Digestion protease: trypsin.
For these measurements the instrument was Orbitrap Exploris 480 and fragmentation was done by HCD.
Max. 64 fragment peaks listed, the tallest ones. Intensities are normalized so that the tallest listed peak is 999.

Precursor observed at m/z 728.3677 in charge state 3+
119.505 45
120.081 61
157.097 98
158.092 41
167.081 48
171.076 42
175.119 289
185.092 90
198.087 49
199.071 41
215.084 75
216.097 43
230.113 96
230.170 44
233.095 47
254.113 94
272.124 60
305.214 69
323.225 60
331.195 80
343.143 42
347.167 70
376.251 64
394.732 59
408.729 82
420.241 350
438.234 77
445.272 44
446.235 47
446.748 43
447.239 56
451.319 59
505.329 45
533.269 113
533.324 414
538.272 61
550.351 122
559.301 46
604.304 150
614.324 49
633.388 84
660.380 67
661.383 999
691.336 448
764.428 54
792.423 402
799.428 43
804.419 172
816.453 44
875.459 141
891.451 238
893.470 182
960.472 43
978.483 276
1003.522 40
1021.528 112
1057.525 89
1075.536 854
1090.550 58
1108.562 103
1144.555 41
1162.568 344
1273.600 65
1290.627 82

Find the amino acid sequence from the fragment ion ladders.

With a charge of 3+, the precursor at m/z 728.3677 amounts to 2182.081 Da as a neutral molecule.

y series, read from the C-terminus, beginning at water plus a proton (19.018):
y1 175.119: +156.101 = R
y3 347.167: +172.048 = possibly D + G
y4 446.235: +99.068 = V
y5 533.269: +87.034 = S
y6 604.304: +71.035 = A
y7 691.336: +87.032 = S
y8 804.419: +113.083 = L/I
y9 891.451: +87.032 = S
y10 978.483: +87.032 = S
y11 1075.536: +97.053 = P
y12 1162.568: +87.032 = S
y13 1290.627: +128.059 = Q
From the last y ion to the intact peptide (MH+): 892.46 = an unassigned stretch

Start at 1.007 (a proton) and follow the b series from the N-terminus:
b1 420.241: +419.234 = D with the terminal +304.21
b2 533.324: +113.083 = L/I
b3 661.383: +128.059 = Q
b4 792.423: +131.040 = M
b5 893.470: +101.047 = T
b6 1021.528: +128.058 = Q
b7 1108.562: +87.034 = S

These steps get as far as [TMTpro]-DLQMTQSPSSLSASV(172.048 Da)R, leaving the gaps open. Any L could be I.

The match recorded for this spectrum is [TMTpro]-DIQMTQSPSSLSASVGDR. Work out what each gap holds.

172.048 = GD (calculated 172.048)
The peptide's calculated mass is 2182.086 Da.

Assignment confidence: 0.99
Annotation:
mz,ion
157.10,int VG
158.09,y1-17
167.08,int SP-18
175.12,y1
185.09,int SP
198.09,int QS-18
215.08,int MT-18
216.10,int QS
230.11,int TQ
233.10,int MT
254.11,int SPS-18
272.12,int SPS
305.21,whole tag
347.17,y3
420.24,b1
446.24,y4
505.33,a2
533.27,y5
533.32,b2
538.27,y11^2
604.30,y6
633.39,a3
661.38,b3
691.34,y7
764.43,a4
792.42,b4
804.42,y8
875.46,b5-18
891.45,y9
893.47,b5
960.47,y10-18
978.48,y10
1003.52,b6-18
1021.53,b6
1057.53,y11-18
1075.54,y11
1090.55,b7-18
1108.56,b7
1144.56,y12-18
1162.57,y12
1273.60,y13-17
1290.63,y13